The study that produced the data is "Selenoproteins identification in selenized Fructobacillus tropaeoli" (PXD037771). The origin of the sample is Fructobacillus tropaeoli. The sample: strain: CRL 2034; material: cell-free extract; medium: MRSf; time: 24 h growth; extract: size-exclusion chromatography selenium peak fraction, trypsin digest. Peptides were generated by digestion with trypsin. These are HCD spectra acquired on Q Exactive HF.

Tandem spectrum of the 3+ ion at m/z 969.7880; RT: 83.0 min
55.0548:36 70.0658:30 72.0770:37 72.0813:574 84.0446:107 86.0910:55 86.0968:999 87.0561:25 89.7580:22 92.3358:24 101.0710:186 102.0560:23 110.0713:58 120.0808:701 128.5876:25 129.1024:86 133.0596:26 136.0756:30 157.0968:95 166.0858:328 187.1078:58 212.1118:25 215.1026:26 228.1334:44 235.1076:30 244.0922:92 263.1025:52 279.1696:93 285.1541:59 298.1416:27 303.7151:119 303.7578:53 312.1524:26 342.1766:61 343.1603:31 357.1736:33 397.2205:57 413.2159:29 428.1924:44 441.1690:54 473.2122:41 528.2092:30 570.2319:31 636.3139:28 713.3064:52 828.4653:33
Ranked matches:
1. GVQGMNLNDEDFVDQLVNLSTHDSLF	tentative
Observed mass: 2906.342 Da
Peak identities:
55.0548 36 none
70.0658 30 none
72.0770 37 none
72.0813 574 immonium V
84.0446 107 immonium E-H2O
86.0910 55 none
86.0968 999 immonium L/I
87.0561 25 immonium N
89.7580 22 none
92.3358 24 none
101.0710 186 immonium Q
102.0560 23 immonium E
110.0713 58 immonium H
120.0808 701 immonium F
128.5876 25 none
129.1024 86 a2
133.0596 26 none
136.0756 30 none
157.0968 95 b2
166.0858 328 y1
187.1078 58 int VD-CO
212.1118 25 none
215.1026 26 int VD
228.1334 44 int VQ
235.1076 30 int DF-CO
244.0922 92 int DQ
263.1025 52 int DF
279.1696 93 y2
285.1541 59 b3
298.1416 27 none
303.7151 119 none
303.7578 53 none
312.1524 26 none
342.1766 61 b4
343.1603 31 int LND
357.1736 33 int DQL
397.2205 57 none
413.2159 29 none
428.1924 44 none
441.1690 54 int STHD
473.2122 41 b5
528.2092 30 none
570.2319 31 b6-NH3
636.3139 28 none
713.3064 52 none
828.4653 33 none